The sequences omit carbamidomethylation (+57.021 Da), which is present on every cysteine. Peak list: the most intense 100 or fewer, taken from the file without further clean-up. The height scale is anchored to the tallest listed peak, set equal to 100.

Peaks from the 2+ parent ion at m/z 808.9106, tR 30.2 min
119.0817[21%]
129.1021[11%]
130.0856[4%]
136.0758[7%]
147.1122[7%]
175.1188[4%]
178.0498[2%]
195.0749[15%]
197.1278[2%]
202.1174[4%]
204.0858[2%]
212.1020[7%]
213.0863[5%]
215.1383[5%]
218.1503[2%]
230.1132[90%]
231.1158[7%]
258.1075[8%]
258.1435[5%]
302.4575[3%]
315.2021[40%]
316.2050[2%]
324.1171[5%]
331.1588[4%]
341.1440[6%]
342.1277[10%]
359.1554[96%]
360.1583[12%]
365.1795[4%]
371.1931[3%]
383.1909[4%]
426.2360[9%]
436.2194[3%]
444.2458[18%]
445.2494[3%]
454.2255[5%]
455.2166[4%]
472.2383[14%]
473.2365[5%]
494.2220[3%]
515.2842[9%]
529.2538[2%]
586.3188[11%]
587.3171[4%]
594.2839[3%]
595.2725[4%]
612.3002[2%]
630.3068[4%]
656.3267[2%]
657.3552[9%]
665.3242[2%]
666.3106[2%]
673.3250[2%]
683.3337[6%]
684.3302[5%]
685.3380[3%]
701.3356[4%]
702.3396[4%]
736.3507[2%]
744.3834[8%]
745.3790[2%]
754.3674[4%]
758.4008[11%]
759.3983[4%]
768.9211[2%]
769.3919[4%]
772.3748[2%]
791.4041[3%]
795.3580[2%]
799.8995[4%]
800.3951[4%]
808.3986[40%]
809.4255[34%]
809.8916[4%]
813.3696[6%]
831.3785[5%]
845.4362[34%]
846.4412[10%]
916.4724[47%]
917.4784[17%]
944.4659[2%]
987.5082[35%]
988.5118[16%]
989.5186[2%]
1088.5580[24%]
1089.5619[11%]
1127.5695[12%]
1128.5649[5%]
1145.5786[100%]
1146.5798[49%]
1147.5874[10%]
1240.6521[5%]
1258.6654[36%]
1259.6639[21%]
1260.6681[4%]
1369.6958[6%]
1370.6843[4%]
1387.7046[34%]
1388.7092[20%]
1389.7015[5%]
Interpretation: TQEIGTAASTAAAEPAK
Est. probability: 0.99
Modifications: none | Molecular formula: C67H113N19O27 | Precursor error: +0.8 ppm | Share of listed intensity explained: 81% | Cleavages seen: 15 of 16 | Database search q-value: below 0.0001 | Protein: Uncharacterized protein (A0A7M7IMA8) | Protein positions: 301-317 | Observed mass: 1615.807 Da | Order not fixed by the main ion series: T1-Q2
Explained peaks: 129.10 y1-H2O+, 130.09 y1-NH3+, 147.11 y1+, 202.12 a2+, 212.10 b2-H2O+, 213.09 b2-NH3+, 218.15 y2+, 230.11 b2+, 231.12 b2+ 13C, 258.11 internal QE, 315.20 y3+, 316.21 y3+ 13C, 331.16 a3+, 341.14 b3-H2O+, 342.13 b3-NH3+, 359.16 b3+, 360.16 b3+ 13C, 371.19 y8-NH3++, 426.24 y4-H2O+, 444.25 y4+, 445.25 y4+ 13C, 454.23 b4-H2O+, 455.22 b4-NH3+, 472.24 b4+, 515.28 y5+, 529.25 b5+, 586.32 y6+, 587.32 y6+ 13C, 612.30 b6-H2O+, 630.31 b6+, 657.36 y7+, 683.33 b7-H2O+, 744.38 a8+, 754.37 b8-H2O+, 758.40 y8+, 759.40 y8+ 13C, 772.37 b8+, 799.90 p-H2O++, 800.40 p-H2O++ 13C, 845.44 y9+, 846.44 y9+ 13C, 916.47 y10+, 917.48 y10+ 13C, 987.51 y11+, 988.51 y11+ 13C, 989.52 y11+ 13C2, 1088.56 y12+, 1089.56 y12+ 13C, 1127.57 y13-H2O+, 1128.56 y13-H2O+ 13C, 1145.58 y13+, 1146.58 y13+ 13C, 1147.59 y13+ 13C2, 1240.65 y14-H2O+, 1258.67 y14+, 1259.66 y14+ 13C, 1260.67 y14+ 13C2, 1369.70 y15-H2O+, 1387.70 y15+, 1388.71 y15+ 13C, 1389.70 y15+ 13C2

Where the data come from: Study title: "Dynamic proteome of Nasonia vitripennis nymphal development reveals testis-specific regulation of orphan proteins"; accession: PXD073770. The sample was prepared from Nasonia vitripennis. Protease used: trypsin. The instrument in this experiment was Q Exactive HF.